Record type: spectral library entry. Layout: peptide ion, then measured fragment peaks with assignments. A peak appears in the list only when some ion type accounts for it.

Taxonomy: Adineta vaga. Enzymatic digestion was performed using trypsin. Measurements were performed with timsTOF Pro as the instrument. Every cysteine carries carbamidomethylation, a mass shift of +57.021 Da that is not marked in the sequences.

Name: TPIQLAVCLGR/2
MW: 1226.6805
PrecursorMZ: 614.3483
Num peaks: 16
294.181 6 b3-18
312.191 15 b3
339.203 9 int PIQ
412.253 7 a4
440.249 25 b4
505.256 17 y4
525.343 9 a5
553.335 13 b5
563.826 40 y10^2
604.323 44 y5
624.372 11 b6
675.360 100 y6
788.443 90 y7
899.476 10 y8-17
916.505 54 y8
1029.589 34 y9
How sure: confident

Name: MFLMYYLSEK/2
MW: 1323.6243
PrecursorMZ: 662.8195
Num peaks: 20
251.121 54 a2
261.160 8 int FL
276.155 7 y2
279.115 20 b2
295.111 7 int MY
345.179 6 y3-18
363.188 31 y3
392.200 36 b3
408.196 5 int LMY
440.220 13 int YYL
458.174 16 int MYY
476.274 32 y4
493.231 7 int YLSE
571.260 9 int LMYY
639.334 56 y5
784.387 6 y6-18
802.398 100 y6
933.438 82 y7
1046.523 69 y8
1193.594 20 y9
How sure: confident

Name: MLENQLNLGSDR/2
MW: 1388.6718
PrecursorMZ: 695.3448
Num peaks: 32
215.140 5 int LE-28
217.138 17 a2
243.135 9 int LE
356.193 13 int NQL
357.179 6 int LEN
374.175 10 b3
434.200 47 y4
471.192 4 b4-17
488.218 15 b4
547.285 45 y5
564.270 7 y10-18^2
573.285 7 y10^2
598.265 5 b5-18
599.251 10 b5-17
616.274 17 b5
643.324 6 y6-18
644.301 10 y6-17
661.328 100 y6
686.831 17 p-17^2
729.361 10 b6
756.401 4 y7-18
774.411 83 y7
885.441 11 y8-17
886.451 11 y8-17 M+1
902.470 45 y8
939.467 5 b8-17
956.483 13 b8
999.483 12 y9-17
1016.508 55 y9
1127.550 9 y10-18
1128.528 16 y10-17
1145.551 56 y10
How sure: confident

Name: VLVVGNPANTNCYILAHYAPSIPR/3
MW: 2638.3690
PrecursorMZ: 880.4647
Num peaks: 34
213.161 16 b2
312.228 40 b3
369.251 16 int LVVG
370.212 7 int VVGN
383.299 6 a4
411.299 22 b4
468.318 15 b5
554.365 8 a6
565.337 36 b6-17
569.338 7 y5
582.364 43 b6
640.380 12 y6
662.395 4 b7-17
776.724 24 y21^3
803.449 13 y7
809.751 18 y22^3
810.080 30 y22^3 M+1
837.930 9 y14^2
874.791 10 p-17^3
888.451 15 y15^2
940.498 9 y8
945.471 14 y16^2
980.994 9 y17^2
981.489 18 y17^2 M+1
1011.533 7 y9
1020.511 5 y18-18^2
1021.006 11 y18-17^2
1029.515 100 y18^2
1086.536 20 y19^2
1087.037 32 y19^2 M+1
1115.047 70 y20^2
1124.629 5 y10
1164.581 30 y21^2
1214.119 17 y22^2
How sure: confident